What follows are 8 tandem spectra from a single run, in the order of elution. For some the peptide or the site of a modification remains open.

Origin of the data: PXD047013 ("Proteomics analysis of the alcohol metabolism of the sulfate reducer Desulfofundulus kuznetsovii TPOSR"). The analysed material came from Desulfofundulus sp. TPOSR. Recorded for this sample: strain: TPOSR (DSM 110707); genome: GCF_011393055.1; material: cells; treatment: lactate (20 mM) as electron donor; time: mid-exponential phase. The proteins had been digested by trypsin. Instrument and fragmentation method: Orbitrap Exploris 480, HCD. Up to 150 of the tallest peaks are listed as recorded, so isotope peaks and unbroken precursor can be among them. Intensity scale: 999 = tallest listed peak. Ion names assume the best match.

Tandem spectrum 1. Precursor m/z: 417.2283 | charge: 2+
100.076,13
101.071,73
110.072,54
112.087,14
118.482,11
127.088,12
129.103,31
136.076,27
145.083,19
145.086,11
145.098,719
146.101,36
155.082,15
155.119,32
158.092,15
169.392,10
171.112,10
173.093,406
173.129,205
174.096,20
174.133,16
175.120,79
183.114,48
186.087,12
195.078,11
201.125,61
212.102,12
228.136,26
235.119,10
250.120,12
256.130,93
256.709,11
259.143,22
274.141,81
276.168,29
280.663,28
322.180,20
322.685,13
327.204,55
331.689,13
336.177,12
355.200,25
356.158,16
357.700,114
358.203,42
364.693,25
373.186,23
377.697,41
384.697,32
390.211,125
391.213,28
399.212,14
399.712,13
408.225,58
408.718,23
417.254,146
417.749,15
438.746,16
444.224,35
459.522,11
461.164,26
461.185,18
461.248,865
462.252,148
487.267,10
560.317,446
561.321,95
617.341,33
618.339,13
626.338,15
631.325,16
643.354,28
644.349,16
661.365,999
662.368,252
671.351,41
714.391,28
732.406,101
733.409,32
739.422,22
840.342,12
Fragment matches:
| m/z | ion |
|---|---|
| 112.09 | imm(R-NH3) |
| 145.10 | a2 |
| 146.10 | a2+i |
| 155.08 | b2-H2O |
| 158.09 | y1-NH3 |
| 171.11 | int. VA |
| 173.09 | b2 |
| 173.13 | int. TV-CO |
| 174.10 | b2+i |
| 174.13 | int. TV-CO+i |
| 175.12 | y1 |
| 183.11 | int. TV-H2O |
| 186.09 | int. AN |
| 201.13 | int. TV |
| 256.13 | b3-H2O |
| 259.14 | y2-NH3 |
| 274.14 | b3 |
| 276.17 | y2 |
| 280.66 | y5(2+) |
| 322.18 | y6-H2O(2+) |
| 322.69 | y6-H2O(2+)+i |
| 355.20 | b4-H2O |
| 357.70 | y7-H2O(2+) |
| 358.20 | y7-H2O(2+)+i |
| 373.19 | y3-NH3 |
| 390.21 | y3 |
| 391.21 | y3+i |
| 408.23 | p-H2O(2+) |
| 408.72 | p-NH3(2+) |
| 444.22 | y4-NH3 |
| 461.25 | y4 |
| 462.25 | y4+i |
| 560.32 | y5 |
| 561.32 | y5+i |
| 643.35 | y6-H2O |
| 661.37 | y6 |
| 662.37 | y6+i |
| 714.39 | y7-H2O |
| 732.41 | y7 |
| 733.41 | y7+i |
Putative IDs:
* TATVANTR - 99%
Calculated mass: 832.4403 Da; Explained intensity: 84%; Protein: Thiamine thiazole synthase (thi4, A0A1M6K7G9); Position in protein: 206-213

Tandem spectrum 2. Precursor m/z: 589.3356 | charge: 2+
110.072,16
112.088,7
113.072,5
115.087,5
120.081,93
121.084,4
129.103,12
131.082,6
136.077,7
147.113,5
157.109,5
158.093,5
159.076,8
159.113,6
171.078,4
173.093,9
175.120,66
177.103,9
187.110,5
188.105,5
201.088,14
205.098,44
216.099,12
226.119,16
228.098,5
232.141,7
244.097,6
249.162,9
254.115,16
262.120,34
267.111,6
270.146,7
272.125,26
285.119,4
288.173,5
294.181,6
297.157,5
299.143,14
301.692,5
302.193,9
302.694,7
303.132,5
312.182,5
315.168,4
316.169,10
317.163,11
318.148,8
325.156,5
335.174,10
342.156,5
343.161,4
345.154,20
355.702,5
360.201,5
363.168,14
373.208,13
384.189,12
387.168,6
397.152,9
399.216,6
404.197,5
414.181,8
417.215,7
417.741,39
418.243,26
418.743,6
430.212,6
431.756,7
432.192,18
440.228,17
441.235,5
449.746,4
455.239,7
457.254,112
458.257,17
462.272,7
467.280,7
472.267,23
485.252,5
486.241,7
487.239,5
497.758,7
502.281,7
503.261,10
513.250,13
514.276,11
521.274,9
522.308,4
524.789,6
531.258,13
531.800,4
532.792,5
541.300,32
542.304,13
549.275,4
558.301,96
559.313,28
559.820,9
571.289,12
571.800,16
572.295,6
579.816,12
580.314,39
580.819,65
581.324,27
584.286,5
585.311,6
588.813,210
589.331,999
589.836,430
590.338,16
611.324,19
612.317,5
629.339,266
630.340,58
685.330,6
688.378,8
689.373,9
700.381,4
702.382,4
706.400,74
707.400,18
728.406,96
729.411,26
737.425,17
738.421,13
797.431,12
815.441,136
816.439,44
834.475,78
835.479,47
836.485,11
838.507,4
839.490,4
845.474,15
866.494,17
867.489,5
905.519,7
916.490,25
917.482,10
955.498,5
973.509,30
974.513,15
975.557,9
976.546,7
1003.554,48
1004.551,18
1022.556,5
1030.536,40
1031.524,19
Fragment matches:
| m/z | ion |
|---|---|
| 110.07 | imm(H) |
| 112.09 | imm(R-NH3) |
| 157.11 | y1-H2O |
| 158.09 | y1-NH3 |
| 175.12 | y1 |
| 288.17 | a2 |
| 312.18 | y2 |
| 316.17 | b2 |
| 431.76 | y7(2+) |
| 455.24 | b3-NH3 |
| 472.27 | b3 |
| 502.28 | b8(2+) |
| 522.31 | y4 |
| 532.79 | y8(2+) |
| 580.82 | p-NH3(2+) |
| 581.32 | p-NH3(2+)+i |
| 689.37 | y6-NH3 |
| 706.40 | y6 |
| 707.40 | y6+i |
| 845.47 | y7-NH3 |
| 866.49 | b7 |
| 975.56 | a8 |
| 1003.55 | b8 |
| 1004.55 | b8+i |
Putative IDs:
* LW[Oxidation]RPSPLHR - 60%

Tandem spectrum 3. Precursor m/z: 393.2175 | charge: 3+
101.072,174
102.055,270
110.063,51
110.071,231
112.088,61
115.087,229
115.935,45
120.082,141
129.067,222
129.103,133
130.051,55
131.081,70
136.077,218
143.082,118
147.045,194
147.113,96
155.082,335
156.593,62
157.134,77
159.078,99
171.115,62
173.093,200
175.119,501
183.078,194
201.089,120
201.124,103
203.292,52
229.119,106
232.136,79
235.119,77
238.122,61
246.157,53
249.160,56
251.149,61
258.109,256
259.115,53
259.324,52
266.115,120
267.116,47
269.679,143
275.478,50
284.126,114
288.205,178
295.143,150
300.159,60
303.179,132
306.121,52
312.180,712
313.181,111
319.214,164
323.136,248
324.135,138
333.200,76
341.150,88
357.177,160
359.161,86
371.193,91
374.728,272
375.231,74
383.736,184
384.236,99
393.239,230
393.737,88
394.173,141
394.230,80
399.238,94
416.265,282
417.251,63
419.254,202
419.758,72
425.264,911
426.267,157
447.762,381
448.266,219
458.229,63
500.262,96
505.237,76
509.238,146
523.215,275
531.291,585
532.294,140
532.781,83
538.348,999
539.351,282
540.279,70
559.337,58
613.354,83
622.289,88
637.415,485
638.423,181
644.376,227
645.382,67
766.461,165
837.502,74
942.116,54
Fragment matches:
| m/z | ion |
|---|---|
| 101.07 | int. GA-CO |
| 102.06 | imm(E) |
| 110.07 | imm(H) |
| 112.09 | imm(R-NH3) |
| 129.07 | int. GA |
| 131.08 | int. TG-CO |
| 155.08 | a2 |
| 156.59 | y2(2+) |
| 159.08 | int. TG |
| 173.09 | int. AT |
| 175.12 | y1 |
| 183.08 | b2 |
| 201.09 | int. AE |
| 201.12 | int. EV-CO |
| 229.12 | int. EV |
| 251.15 | int. IH |
| 258.11 | int. GAE |
| 259.12 | int. GAE+i |
| 266.12 | b3-H2O |
| 267.12 | b3-H2O+i |
| 269.68 | y4(2+) |
| 284.13 | b3 |
| 300.16 | int. AEV |
| 312.18 | y2 |
| 313.18 | y2+i |
| 319.21 | y5(2+) |
| 323.14 | b4-H2O |
| 341.15 | b4 |
| 357.18 | int. GAEV |
| 359.16 | int. TGAE |
| 374.73 | y6-H2O(2+) |
| 375.23 | y6-H2O(2+)+i |
| 383.74 | y6(2+) |
| 384.24 | y6(2+)+i |
| 419.25 | y7(2+) |
| 419.76 | y7(2+)+i |
| 425.26 | y3 |
| 426.27 | y3+i |
| 447.76 | y8(2+) |
| 448.27 | y8(2+)+i |
| 523.22 | b6-H2O |
| 538.35 | y4 |
| 539.35 | y4+i |
| 622.29 | b7-H2O |
| 637.42 | y5 |
| 638.42 | y5+i |
| 766.46 | y6 |
| 837.50 | y7 |
Putative IDs:
* [Glu->pyro-Glu]-EATGAEVLIHR - 70%

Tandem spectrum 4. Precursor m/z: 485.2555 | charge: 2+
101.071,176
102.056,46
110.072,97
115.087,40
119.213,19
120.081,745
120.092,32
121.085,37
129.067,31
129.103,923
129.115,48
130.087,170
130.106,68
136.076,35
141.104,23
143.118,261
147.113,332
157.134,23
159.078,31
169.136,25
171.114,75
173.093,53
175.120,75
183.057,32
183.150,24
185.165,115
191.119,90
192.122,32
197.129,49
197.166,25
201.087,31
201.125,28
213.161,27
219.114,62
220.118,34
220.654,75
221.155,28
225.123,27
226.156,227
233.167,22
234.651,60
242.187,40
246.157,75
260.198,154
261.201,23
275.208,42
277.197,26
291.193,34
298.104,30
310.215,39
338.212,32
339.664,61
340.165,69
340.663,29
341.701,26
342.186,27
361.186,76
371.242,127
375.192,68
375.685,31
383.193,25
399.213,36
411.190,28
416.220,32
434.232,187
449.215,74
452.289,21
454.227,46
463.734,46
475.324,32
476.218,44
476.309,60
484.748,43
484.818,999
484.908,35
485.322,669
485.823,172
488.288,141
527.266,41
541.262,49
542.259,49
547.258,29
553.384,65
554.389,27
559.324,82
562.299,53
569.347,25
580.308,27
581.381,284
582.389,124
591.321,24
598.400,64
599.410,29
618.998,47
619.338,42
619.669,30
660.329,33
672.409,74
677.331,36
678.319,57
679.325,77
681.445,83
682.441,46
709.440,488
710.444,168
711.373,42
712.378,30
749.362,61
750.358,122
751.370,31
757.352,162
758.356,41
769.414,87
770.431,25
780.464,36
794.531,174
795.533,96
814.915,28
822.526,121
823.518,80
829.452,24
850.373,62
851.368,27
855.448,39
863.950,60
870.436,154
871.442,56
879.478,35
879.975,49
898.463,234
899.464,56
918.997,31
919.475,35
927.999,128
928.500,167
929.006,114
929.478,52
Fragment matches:
| m/z | ion |
|---|---|
| 102.06 | imm(E) |
| 129.12 | imm(R) |
| 173.09 | a2 |
| 175.12 | y1 |
| 201.09 | b2 |
| 246.16 | y2 |
| 298.10 | b3 |
| 375.19 | y3 |
| 383.19 | a4 |
| 411.19 | b4 |
| 488.29 | y4 |
| 559.32 | y5 |
| 672.41 | y6 |
| 769.41 | y7 |
| 898.46 | y8 |
| 899.46 | y8+i |
Putative IDs:
* AED[Dehydrated]LALEAR - 40%

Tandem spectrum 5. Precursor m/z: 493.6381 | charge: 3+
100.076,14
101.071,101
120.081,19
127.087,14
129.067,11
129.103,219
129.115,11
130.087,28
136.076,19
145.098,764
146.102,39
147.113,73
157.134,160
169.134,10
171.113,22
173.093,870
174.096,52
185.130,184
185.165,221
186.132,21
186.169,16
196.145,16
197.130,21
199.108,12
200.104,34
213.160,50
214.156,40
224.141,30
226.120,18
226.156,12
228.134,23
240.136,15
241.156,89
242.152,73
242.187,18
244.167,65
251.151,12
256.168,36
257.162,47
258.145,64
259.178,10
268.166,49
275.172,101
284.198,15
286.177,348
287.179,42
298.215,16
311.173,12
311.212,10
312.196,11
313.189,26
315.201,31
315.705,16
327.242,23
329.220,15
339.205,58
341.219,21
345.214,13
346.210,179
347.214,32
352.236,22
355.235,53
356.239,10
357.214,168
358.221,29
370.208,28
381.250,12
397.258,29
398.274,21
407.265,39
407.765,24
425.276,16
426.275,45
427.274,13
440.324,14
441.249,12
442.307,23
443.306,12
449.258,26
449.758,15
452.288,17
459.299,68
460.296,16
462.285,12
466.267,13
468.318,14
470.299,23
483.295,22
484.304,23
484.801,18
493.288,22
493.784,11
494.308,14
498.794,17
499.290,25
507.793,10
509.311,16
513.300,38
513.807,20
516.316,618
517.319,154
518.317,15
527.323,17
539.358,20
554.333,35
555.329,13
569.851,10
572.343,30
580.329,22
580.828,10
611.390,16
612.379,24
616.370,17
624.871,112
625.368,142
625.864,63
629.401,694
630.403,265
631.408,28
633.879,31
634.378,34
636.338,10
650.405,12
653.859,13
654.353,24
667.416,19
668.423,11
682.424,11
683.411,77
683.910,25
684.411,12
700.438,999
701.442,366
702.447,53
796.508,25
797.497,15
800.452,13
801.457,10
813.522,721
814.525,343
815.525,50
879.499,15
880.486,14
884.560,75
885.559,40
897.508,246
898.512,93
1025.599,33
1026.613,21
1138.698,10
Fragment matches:
| m/z | ion |
|---|---|
| 101.07 | imm(Q) |
| 129.10 | y1-H2O |
| 130.09 | y1-NH3 |
| 147.11 | y1 |
| 185.17 | a2 |
| 186.17 | a2+i |
| 213.16 | b2 |
| 226.16 | y2-H2O |
| 244.17 | y2 |
| 341.22 | b3 |
| 345.21 | y3 |
| 381.25 | b7-NH3(2+) |
| 441.25 | y4-H2O |
| 449.26 | y8(2+) |
| 449.76 | y8(2+)+i |
| 513.30 | y9(2+) |
| 554.33 | y5-H2O |
| 569.85 | y10(2+) |
| 572.34 | y5 |
| 624.87 | y11-H2O(2+) |
| 625.37 | y11-NH3(2+) |
| 625.86 | y11-NH3(2+)+i |
| 633.88 | y11(2+) |
| 634.38 | y11(2+)+i |
| 683.41 | y12(2+) |
| 683.91 | y12(2+)+i |
| 684.41 | y12(2+)+2i |
| 800.45 | y7 |
| 801.46 | y7+i |
| 879.50 | y8-H2O |
| 880.49 | y8-NH3 |
| 897.51 | y8 |
| 898.51 | y8+i |
| 1025.60 | y9 |
| 1138.70 | y10 |
Putative IDs:
* LVQLKPVELNTPK - 90%
Calculated mass: 1477.8868 Da; Explained intensity: 17%; Protein: Acetoin utilization protein AcuA (SAMN02745219_02947, A0A1M6KQP6); Position in protein: 4-16

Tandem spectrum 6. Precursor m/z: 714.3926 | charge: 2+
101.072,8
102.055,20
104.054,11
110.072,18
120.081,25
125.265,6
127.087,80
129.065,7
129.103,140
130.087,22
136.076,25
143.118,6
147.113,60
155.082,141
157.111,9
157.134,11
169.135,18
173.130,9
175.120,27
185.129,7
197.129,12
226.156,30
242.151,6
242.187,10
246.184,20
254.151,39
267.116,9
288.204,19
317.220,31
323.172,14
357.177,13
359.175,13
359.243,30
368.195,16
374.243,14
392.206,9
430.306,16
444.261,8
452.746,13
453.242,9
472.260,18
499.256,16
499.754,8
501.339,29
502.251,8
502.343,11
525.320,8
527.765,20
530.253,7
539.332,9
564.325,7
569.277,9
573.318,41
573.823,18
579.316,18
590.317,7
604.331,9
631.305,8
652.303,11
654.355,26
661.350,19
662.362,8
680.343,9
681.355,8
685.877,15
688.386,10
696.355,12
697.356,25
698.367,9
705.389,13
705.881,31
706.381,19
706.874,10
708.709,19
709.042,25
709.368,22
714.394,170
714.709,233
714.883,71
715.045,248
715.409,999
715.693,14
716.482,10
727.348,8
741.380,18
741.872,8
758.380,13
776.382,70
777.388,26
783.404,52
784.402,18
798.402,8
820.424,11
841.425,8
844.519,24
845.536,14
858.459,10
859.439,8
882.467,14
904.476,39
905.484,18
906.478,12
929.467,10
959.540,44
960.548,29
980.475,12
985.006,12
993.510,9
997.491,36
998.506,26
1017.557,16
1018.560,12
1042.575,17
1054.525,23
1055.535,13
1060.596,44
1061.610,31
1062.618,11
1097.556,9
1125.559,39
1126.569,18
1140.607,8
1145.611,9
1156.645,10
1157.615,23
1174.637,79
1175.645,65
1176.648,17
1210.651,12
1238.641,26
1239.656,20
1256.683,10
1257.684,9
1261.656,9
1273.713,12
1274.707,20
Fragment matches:
| m/z | ion |
|---|---|
| 102.06 | imm(E) |
| 127.09 | a2 |
| 129.10 | y1-H2O |
| 130.09 | y1-NH3 |
| 147.11 | y1 |
| 155.08 | b2 |
| 226.16 | a3 |
| 246.18 | y2 |
| 254.15 | b3 |
| 317.22 | y3 |
| 368.20 | b4 |
| 430.31 | y4 |
| 501.34 | y5 |
| 502.34 | y5+i |
| 579.32 | y11-NH3(2+) |
| 685.88 | y13(2+) |
| 705.39 | p-H2O(2+) |
| 705.88 | p-NH3(2+) |
| 706.38 | p-NH3(2+)+i |
| 714.39 | p(2+) |
| 844.52 | y8 |
| 959.54 | y9 |
| 960.55 | y9+i |
| 980.48 | b10-H2O |
| 1042.58 | y10-H2O |
| 1060.60 | y10 |
| 1156.65 | y11-H2O |
| 1157.62 | y11-NH3 |
| 1174.64 | y11 |
| 1175.65 | y11+i |
| 1176.65 | y11+2i |
| 1256.68 | y12-NH3 |
| 1257.68 | y12-NH3+i |
| 1273.71 | y12 |
Putative IDs:
* GPVNTN[Deamidated]ETIALAVK - 99%
Calculated mass: 1426.7668 Da; Explained intensity: 30%; Protein: Pyruvate kinase C-terminal domain-containing protein (SAMN02745219_01340, A0A1M6EZQ3); Position in protein: 7-20

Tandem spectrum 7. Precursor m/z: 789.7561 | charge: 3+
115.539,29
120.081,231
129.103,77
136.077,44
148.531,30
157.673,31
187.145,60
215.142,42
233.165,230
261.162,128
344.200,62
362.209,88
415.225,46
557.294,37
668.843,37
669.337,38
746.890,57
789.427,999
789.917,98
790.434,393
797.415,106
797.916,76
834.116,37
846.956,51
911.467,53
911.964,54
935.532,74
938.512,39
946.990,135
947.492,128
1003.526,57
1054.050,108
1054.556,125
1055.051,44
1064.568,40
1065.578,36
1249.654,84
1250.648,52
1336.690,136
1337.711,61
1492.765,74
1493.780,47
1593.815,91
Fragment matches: none made
Putative IDs: unidentified

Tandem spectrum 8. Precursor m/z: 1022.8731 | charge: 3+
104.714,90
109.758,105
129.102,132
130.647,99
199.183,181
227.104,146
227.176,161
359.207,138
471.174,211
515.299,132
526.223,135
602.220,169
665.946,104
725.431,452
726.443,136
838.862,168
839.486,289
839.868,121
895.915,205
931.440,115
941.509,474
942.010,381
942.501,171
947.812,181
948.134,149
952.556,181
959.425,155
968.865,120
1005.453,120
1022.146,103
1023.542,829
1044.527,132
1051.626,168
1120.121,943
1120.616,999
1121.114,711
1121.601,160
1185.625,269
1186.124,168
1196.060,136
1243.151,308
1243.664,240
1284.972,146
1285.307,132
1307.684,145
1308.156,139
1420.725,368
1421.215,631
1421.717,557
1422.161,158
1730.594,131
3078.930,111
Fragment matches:
| m/z | ion |
|---|---|
| 199.18 | a2 |
| 227.10 | int. PE |
| 227.18 | b2 |
| 359.21 | y3 |
| 471.17 | int. PEED |
| 515.30 | y5 |
| 602.22 | int. PEEDM |
| 725.43 | y7 |
| 839.49 | y8 |
| 941.51 | y18(2+) |
| 942.01 | y18(2+)+i |
| 952.56 | y9 |
| 1051.63 | y10 |
| 1120.12 | y21(2+) |
| 1120.62 | y21(2+)+i |
| 1121.11 | y21(2+)+2i |
| 1185.63 | y22(2+) |
| 1186.12 | y22(2+)+i |
| 1243.15 | y23(2+) |
| 1243.66 | y23(2+)+i |
| 1307.68 | y24(2+) |
| 1420.73 | y26(2+) |
| 1421.22 | y26(2+)+i |
| 1421.72 | y26(2+)+2i |
Putative IDs:
* ILPEEDMPFLPDGTPVEIVLNPLGVPSR with a sodium ion in place of a proton (+21.982 Da); the site is not settled - 40%